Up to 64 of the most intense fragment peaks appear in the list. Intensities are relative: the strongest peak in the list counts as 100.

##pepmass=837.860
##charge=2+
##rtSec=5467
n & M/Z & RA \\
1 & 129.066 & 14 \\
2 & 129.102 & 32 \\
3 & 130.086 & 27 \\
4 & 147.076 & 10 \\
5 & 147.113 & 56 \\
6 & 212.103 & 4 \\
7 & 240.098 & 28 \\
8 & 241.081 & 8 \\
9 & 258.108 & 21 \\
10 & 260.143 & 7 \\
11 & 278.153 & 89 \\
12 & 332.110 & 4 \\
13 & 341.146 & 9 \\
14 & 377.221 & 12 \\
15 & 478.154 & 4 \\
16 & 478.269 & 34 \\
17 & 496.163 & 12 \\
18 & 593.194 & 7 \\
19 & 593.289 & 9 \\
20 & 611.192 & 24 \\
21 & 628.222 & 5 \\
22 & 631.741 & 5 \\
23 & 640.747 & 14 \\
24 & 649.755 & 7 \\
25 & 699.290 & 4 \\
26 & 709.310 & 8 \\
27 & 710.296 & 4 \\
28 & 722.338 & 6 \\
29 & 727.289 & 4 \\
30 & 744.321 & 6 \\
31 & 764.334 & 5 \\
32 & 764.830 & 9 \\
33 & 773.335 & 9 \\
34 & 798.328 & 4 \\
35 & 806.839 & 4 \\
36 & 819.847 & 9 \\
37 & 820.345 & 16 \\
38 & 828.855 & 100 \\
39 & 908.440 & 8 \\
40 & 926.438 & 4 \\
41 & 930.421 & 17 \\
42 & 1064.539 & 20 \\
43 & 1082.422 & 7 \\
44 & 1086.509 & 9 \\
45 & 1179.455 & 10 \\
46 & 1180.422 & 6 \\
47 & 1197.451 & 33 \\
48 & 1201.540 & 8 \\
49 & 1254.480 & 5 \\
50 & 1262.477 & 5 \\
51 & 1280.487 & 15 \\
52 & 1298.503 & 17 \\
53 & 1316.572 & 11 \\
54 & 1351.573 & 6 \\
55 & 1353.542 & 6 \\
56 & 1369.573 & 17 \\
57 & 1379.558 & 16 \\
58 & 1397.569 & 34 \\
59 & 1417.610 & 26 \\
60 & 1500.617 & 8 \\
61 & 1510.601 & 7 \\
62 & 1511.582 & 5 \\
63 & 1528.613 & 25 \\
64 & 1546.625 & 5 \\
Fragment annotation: {"y1-18": 129.10, "y1-17": 130.09, "y1": 147.11, "b2-18": 240.10, "b2-17": 241.08, "b2": 258.11, "y2-18": 260.14, "y2": 278.15, "b3-18": 341.15, "y3": 377.22, "b4-18": 478.15, "y4": 478.27, "b4": 496.16, "b5": 611.19, "y13^2+": 709.31, "y6": 722.34, "y14-18^2+": 764.33, "y14-17^2+": 764.83, "y14^2+": 773.34, "precursor-18^2+": 828.86, "y8": 908.44, "b10": 1082.42, "b11-17": 1180.42, "b11": 1197.45, "b12-18": 1280.49, "b12": 1298.50, "y12": 1316.57, "a13": 1369.57, "b13-18": 1379.56, "b13": 1397.57, "y13": 1417.61, "a14": 1500.62, "b14-18": 1510.60, "b14-17": 1511.58, "b14": 1528.61}
Likeliest peptide: EQTDDGVSVEDTVMK, carrying a sodium ion in place of a proton (+21.982 Da) at an undetermined site
Confidence: high, 90%

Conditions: The specimen is from Arabidopsis thaliana. Sample conditions: material: seedling nuclei; time: 10 days old; genotype: DEK3-GFP wild type; treatment: GFP immunoprecipitation; extract: anti-GFP pull-down of cross-linked nuclear extract. Digestion: trypsin. Spectra were acquired by HCD fragmentation; the instrument was Q Exactive.